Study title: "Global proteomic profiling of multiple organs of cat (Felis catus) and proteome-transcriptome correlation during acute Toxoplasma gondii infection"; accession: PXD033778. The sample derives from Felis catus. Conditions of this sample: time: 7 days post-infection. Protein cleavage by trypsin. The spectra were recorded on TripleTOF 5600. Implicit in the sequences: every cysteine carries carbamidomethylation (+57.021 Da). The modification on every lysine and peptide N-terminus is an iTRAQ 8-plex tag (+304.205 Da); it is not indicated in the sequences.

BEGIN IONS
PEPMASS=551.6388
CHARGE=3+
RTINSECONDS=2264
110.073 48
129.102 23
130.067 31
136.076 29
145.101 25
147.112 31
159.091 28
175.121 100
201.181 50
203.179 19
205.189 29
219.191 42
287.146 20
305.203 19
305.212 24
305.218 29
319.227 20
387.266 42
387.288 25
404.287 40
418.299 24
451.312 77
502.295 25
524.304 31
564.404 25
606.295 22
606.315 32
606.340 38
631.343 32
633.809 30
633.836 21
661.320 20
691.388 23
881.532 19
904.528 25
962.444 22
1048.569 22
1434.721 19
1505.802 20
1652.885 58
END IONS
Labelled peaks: 175.121 is y1 +R, 387.266 is y3 +LV, 502.295 is y4 +D, 631.343 is y5 +E, 524.304 is y8++ +LFR, 606.315 is b2 +WD, 633.836 is b7++, 159.091 is immonium W, 305.212 is intact tag
Proposed peptide: WDLFREDLVR
Posterior probability: 98%
Modified residues: only the fixed ones; Molecular formula: C69[13C]7H117N20[15N]O20; Calculated monoisotopic mass: 1651.8989 Da; Explained intensity: 27%; Bond coverage: 5 of 9; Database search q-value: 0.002; Protein's organism: Felis catus; Measured neutral mass: 1651.895 Da